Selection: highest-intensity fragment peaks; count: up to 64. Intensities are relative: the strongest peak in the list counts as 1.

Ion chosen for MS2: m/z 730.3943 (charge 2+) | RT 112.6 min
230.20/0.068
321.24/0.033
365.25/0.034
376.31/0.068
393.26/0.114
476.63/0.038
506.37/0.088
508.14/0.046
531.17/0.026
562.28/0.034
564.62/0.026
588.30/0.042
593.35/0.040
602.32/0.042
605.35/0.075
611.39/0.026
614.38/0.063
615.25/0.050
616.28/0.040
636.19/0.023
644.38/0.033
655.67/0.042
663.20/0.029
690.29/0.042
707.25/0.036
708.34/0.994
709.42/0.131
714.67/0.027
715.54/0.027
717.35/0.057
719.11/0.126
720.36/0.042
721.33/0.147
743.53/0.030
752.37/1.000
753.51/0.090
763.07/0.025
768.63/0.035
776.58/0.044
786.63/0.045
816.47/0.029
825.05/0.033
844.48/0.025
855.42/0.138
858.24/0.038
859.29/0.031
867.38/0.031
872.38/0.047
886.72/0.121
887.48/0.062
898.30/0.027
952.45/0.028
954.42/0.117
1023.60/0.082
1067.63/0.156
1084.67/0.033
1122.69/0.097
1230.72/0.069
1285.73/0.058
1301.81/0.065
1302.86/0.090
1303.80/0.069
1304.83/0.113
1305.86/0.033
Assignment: [TMT6plex]-YLSDFPAVYR
Certainty: 99%
PTMs: a TMT 6/10/11-plex tag on the N-terminus; Formula: C67[13C]4H103N14[15N]O18; Calculated monoisotopic mass: 1458.7710 Da; Mass error: +2.1 ppm; Share of listed intensity explained: 63%; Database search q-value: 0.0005; From protein: Amphiphysin (PAPYR_6733, A0ABQ8UEJ8); Order not fixed by the main ion series: none
Peak labels: 321.24 -> y2-NH3, 365.25 -> a1, 393.26 -> b1, 506.37 -> b2, 588.30 -> y5-NH3, 593.35 -> b3, 605.35 -> y5, 708.34 -> b4, 709.42 -> b4 13C, 721.33 -> precursor-H2O++, 752.37 -> y6, 753.51 -> y6 13C, 855.42 -> b5, 867.38 -> y7, 952.45 -> b6, 954.42 -> y8, 1023.60 -> b7, 1067.63 -> y9, 1122.69 -> b8, 1285.73 -> b9

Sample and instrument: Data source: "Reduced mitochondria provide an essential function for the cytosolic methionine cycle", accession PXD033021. Organism(s): Paratrimastix pyriformis. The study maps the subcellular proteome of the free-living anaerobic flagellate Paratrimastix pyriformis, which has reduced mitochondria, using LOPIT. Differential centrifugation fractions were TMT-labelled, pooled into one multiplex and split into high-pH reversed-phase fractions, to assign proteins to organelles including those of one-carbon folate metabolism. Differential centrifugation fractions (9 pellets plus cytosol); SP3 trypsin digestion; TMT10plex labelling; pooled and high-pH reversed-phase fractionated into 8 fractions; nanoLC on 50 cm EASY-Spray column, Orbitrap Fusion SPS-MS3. Cleavage enzyme: trypsin. The measurements used Orbitrap Fusion as the mass spectrometer and CID for fragmentation. MS2 resolution: low (0.5 m/z tolerance).